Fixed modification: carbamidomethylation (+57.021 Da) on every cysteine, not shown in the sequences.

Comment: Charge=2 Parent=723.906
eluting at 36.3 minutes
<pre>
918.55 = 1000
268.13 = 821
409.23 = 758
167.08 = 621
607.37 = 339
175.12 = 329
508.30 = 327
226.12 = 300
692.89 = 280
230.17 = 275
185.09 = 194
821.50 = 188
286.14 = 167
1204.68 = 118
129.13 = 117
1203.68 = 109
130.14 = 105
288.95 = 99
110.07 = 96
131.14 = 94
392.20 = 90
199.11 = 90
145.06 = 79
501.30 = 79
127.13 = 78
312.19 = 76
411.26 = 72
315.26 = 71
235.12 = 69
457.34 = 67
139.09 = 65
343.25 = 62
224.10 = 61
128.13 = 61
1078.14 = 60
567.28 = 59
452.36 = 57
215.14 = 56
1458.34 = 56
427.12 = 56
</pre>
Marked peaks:
* 175.12 = y_1 +R
* 409.23 = y_3 +PH
* 508.30 = y_4 +V
* 607.37 = y_5 +V
* 821.50 = y_7 +TL
* 918.55 = y_8 +P
* 1203.68 = y_11 +PST
* 145.06 = b_1 +(carb)-T
* 392.20 = y_3-NH3
* 501.30 = y_9-H2O²⁺
* 226.12 = b_2-H2O
* 167.08 = internal-PS-H2O
* 185.09 = internal-PS
* 199.11 = internal-TP
* 215.14 = internal-TL
* 235.12 = internal-PH
* 268.13 = internal-PST-H2O
* 286.14 = internal-PST
* 312.19 = internal-PTL
* 411.26 = internal-PTLV
* 110.07 = immonium H
* 1204.68 = y_11 M+1
Proposed sequence: (carb)-TVPSTPTLVVPHR (confident, 99%)
Modifications: carbamylation on the N-terminus
Molecular formula: C64H107N19O19
Theoretical neutral mass: 1445.7991 Da
Protein: Nucleoprotein TPR (TPR, P12270)
Residues: 2133-2145

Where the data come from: Organism: Homo sapiens. Recorded for this sample: strain: U1810; material: lung cancer cell line cells; time: 32 h after transfection; method: TMT-10plex, HiRIEF, Q Exactive. The enzyme used for digestion was trypsin. Fragmentation by HCD.